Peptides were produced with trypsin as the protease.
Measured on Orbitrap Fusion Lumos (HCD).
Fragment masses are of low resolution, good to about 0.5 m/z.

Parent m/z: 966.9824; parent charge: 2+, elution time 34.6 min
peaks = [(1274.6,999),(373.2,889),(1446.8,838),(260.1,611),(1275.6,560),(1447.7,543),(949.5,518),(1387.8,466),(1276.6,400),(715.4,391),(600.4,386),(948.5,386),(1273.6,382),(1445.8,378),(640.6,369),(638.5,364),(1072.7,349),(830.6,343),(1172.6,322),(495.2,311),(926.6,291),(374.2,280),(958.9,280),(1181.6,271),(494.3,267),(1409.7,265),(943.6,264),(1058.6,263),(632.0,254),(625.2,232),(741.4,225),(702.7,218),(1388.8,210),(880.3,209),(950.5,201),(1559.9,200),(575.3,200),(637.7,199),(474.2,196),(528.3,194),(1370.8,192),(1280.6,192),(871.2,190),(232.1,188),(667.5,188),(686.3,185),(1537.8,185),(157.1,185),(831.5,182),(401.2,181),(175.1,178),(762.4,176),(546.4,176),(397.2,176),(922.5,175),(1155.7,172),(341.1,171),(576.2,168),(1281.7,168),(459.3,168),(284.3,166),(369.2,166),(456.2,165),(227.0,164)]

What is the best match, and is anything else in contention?
1. GVIEM[Oxidation]NTNDLDDQVLLK | very high, 99%

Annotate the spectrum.
260.1  y2 +LK
373.2  y3 +L
600.4  y5 +QV
715.4  y6 +D
830.6  y7 +D
943.6  y8 +L
1058.6  y9 +D
1172.6  y10 +N
1273.6  y11 +T
1387.8  y12 +N
157.1  b2 +GV
546.4  b5 +IEM[Oxidation]
926.6  y8-NH3
528.3  b5-H2O
374.2  y3 M+1
831.5  y7 M+1
1388.8  y12 M+1

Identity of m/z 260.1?
At m/z 260.1 the ion is y2, which denotes the last 2 residues (LK), charge 1+.

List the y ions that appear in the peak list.
y2, y3, y5, y6, y7, y8, y9, y10, y11 and y12.